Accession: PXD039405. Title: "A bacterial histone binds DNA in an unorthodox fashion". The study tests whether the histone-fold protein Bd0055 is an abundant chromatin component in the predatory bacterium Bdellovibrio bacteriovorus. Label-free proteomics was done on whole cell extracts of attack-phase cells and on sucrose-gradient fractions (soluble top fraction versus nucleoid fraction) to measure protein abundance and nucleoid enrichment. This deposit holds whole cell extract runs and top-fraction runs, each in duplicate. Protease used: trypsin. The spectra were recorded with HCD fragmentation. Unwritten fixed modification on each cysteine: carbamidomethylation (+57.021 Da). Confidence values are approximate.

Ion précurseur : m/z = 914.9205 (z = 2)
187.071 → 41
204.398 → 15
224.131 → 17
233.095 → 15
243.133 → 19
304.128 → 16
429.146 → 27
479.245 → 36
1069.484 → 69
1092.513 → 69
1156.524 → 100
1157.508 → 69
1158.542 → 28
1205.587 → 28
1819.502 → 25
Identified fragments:
- 187.071: internal GE
- 233.095: a2
- 243.133: internal EL
- 429.146: b4-H2O
- 479.245: y5
- 1069.484: y10
- 1092.513: y11-CH4SO
- 1156.524: y11
Match: EMGELLSSM(+15.99)NEISASSK [60%]
Neutral mass: 1827.826 Da